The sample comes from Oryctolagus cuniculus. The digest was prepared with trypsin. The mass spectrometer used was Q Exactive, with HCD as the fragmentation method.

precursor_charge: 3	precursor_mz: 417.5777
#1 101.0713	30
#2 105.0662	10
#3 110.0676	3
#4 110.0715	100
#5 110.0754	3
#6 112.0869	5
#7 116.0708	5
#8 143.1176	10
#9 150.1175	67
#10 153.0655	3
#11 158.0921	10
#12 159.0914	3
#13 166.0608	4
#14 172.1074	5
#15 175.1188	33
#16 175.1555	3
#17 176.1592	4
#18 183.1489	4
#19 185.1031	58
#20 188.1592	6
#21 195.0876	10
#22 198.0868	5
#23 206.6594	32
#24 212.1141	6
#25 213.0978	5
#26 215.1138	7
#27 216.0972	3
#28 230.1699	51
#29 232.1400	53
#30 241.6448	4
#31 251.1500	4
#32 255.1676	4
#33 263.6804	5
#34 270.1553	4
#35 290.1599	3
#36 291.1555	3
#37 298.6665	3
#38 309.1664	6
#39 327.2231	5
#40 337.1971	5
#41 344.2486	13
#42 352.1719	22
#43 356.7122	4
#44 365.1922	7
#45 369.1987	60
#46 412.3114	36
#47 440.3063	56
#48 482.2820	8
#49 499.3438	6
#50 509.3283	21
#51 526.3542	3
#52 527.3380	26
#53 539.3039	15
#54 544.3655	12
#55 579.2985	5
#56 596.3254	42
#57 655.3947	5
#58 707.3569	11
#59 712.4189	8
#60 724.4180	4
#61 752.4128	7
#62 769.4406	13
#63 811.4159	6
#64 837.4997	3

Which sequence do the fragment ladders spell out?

Precursor m/z 417.5777, charge 3+, neutral mass 1249.711 Da.

y ions, from the C-terminus, starting at water plus a proton (19.018):
y1 175.1188: +156.1010 = R
y2 232.1400: +57.0212 = G
y3 369.1987: +137.0587 = H
y4 482.2820: +113.0833 = L/I
y5 539.3039: +57.0219 = G
y6 596.3254: +57.0215 = G
y8 811.4159: +215.0905 = a mass that would fit N + T, or Q + S
From the final y ion to the whole peptide (MH+): 439.30 = a mass that would fit L/I + P, after taking off the terminal +229.16

Beginning at a proton (1.007), read the b ions from the N-terminus:
b1 327.2231: +326.2158 = P with the terminal +229.16
b2 440.3063: +113.0832 = L/I
b3 527.3380: +87.0317 = S
b4 655.3947: +128.0567 = Q
b5 712.4189: +57.0242 = G
b6 769.4406: +57.0217 = G

Result: (tmt)-PISQGGIHGR, 1249.709 Da (calculated). Caveat: nothing in these steps tells L from I.

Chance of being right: 99%
Marked peaks: 110.07 = imm(H), 369.20 = y3, 185.10 = y3++, 440.31 = b2, 232.14 = y2, 230.17 = whole tag, 596.33 = y6, 412.31 = a2, 175.12 = y1, 101.07 = imm(Q), 527.34 = b3, 352.17 = y3-NH3, 509.33 = b3-H2O, 539.30 = y5, 769.44 = b6, 707.36 = y7-NH3, 195.09 = internal HG, 158.09 = y1-NH3, 482.28 = y4, 712.42 = b5, 752.41 = b6-NH3, 215.11 = y2-NH3, 365.19 = internal GGIH, 811.42 = y8, 499.34 = a3, 327.22 = b1, 112.09 = imm(R-NH3), 655.39 = b4, 198.09 = internal SQ-H2O, 579.30 = y6-NH3, 241.64 = y4++, 270.16 = y5++, 251.15 = internal IH, 298.67 = y6++, 216.10 = internal SQ